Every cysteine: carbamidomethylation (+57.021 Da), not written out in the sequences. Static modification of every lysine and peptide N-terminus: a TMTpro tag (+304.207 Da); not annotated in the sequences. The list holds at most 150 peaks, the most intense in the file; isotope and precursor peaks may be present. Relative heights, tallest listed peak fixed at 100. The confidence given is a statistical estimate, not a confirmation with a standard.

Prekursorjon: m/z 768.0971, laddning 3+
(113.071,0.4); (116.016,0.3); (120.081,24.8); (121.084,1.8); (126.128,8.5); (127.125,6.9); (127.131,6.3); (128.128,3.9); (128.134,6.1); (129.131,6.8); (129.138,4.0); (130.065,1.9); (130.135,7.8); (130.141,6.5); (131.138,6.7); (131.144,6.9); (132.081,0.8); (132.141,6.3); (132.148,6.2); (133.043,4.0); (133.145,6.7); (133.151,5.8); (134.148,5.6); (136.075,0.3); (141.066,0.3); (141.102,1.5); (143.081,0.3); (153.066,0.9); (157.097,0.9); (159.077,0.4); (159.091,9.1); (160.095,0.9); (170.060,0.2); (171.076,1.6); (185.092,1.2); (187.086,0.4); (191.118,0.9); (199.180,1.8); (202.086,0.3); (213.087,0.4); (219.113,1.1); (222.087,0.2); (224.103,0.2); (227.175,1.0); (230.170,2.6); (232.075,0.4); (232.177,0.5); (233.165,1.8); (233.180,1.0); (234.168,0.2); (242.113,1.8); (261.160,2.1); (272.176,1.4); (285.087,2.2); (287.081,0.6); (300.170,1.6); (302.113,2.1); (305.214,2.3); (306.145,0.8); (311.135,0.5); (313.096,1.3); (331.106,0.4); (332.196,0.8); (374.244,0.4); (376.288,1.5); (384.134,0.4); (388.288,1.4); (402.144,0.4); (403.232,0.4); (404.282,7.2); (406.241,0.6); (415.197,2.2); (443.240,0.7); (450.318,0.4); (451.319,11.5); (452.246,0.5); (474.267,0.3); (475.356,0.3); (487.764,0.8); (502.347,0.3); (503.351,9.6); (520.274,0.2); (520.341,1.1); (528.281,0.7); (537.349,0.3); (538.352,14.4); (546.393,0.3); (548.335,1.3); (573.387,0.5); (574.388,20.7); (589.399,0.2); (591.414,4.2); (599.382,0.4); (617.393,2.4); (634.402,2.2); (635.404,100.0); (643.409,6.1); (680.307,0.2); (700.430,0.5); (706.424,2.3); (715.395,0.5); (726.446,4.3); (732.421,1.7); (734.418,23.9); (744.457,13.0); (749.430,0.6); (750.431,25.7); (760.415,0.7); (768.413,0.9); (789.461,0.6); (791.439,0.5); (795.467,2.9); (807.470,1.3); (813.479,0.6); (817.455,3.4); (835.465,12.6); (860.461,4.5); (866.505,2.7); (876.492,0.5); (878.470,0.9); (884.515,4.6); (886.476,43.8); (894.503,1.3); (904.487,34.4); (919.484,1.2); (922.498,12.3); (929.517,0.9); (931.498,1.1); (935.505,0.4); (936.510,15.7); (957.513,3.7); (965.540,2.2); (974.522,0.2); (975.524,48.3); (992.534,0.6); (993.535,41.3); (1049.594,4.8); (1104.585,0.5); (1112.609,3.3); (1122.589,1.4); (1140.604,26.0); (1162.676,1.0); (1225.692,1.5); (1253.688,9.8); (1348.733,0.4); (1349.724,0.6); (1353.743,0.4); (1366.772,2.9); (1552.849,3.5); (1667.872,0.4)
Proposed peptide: VVACTSAFLLWDPSK - near certain, 99%
Formula: C94[13C]14H170N20[15N]4O28S
Monoisotopic mass: 2301.2688 Da
Bonds covered: 14 of 14
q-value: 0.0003
Species: Rattus norvegicus
Order taken from the database: none
Explained peaks: y1+ at 451.32; y2+ at 538.35; y3+ at 635.40; y4+ at 750.43; y5+ at 936.51; y6+ at 1049.59; y7+ at 1162.68; b1+ at 404.28; b2+ at 503.35; b3+ at 574.39; b4+ at 734.42; b5+ at 835.47; b6+ at 922.50; b7+ at 993.54; b8+ at 1140.60; b9+ at 1253.69; b10+ at 1366.77; b11+ at 1552.85; b12+ at 1667.87; y2-H2O+ at 520.34; y3-H2O+ at 617.39; y4-H2O+ at 732.42; y5-NH3+ at 919.48; b5-H2O+ at 817.46; b6-H2O+ at 904.49; b7-H2O+ at 975.52; b8-H2O+ at 1122.59; a1+ at 376.29; a2+ at 475.36; a3+ at 546.39; a4+ at 706.42; a5+ at 807.47; a6+ at 894.50; a7+ at 965.54; a8+ at 1112.61; a9+ at 1225.69; int SA-H2O at 141.07; int PS-CO at 157.10; int SA at 159.08; int PS at 185.09; int AF-CO at 191.12; int LL-CO at 199.18; int DP at 213.09; int AF at 219.11; int LL at 227.18; int AC at 232.08; int FL-CO at 233.17; int FL at 261.16; int LW-CO at 272.18; int LW at 300.17; int WD at 302.11; int SAF at 306.15; int AFL at 332.20; int FLL at 374.24; int LWD at 415.20; int LLWD at 528.28; F immonium at 120.08; C(cam) immonium at 133.04; W immonium at 159.09; cleaved tag at 305.21; reporter at 126.13; reporter at 127.13; reporter at 127.13; reporter at 128.13; reporter at 128.13; reporter at 129.13; reporter at 129.14; reporter at 130.14; reporter at 130.14; reporter at 131.14; reporter at 131.14; reporter at 132.14; reporter at 132.15; reporter at 133.15; reporter at 133.15; reporter at 134.15; F immonium iso1 at 121.08; W immonium iso1 at 160.10; int FL-CO iso1 at 234.17

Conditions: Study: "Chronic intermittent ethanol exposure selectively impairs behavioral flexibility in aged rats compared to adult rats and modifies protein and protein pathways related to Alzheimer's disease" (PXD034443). Organism of origin: Rattus norvegicus. Sample details: material: hippocampus; time: young adult (8 weeks old at start); tmt mix: ethanol gavage and water gavage rats; fraction: 20. Digestion of the proteins employed trypsin. The peptides were measured on Q Exactive HF.